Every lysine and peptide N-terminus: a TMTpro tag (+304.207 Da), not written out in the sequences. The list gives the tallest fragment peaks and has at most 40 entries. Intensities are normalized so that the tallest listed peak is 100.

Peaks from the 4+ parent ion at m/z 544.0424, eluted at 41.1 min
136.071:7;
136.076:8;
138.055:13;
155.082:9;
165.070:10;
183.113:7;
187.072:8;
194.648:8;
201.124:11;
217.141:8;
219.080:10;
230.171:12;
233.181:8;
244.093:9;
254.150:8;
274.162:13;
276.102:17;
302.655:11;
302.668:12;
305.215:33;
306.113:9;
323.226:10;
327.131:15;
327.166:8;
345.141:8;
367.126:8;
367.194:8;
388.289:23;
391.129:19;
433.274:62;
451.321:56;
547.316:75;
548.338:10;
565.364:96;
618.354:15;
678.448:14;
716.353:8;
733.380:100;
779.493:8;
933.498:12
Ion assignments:
mz,ion
183.113,IS-H2O internal
187.072,AD internal
201.124,IS internal
219.080,AM(ox) internal
244.093,QD internal
276.102,M(ox)Q internal
305.215,cleaved tag
306.113,SAM(ox) internal
327.131,QDT-H2O internal
345.141,QDT internal
391.129,M(ox)QD internal
433.274,b1
451.321,y1
547.316,b2
548.338,y2-NH3
565.364,y2
618.354,b3
678.448,y3
716.353,b4-NH3
733.380,b4
779.493,y4
933.498,b6
Best candidate: QNADISAM(ox)QDTINK [confident]
Modified residues: oxidation on M8
Molecular formula: C78[13C]14H155N21[15N]4O32S
Bond coverage: 9 of 13
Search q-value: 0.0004
From protein: Neurofilament light polypeptide (Nefl, P08551)
Protein positions: 341-354
Species: Mus musculus
Observed mass: 2172.140 Da
Order not fixed by the main ion series: I5-S6, A7-D10

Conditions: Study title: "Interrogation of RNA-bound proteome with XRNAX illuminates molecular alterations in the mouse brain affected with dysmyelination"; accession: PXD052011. Sample source (organism): Mus musculus. Sample conditions: material: whole brain. Proteins were digested with trypsin. Mass spectrometer Q Exactive HF-X, fragmentation HCD.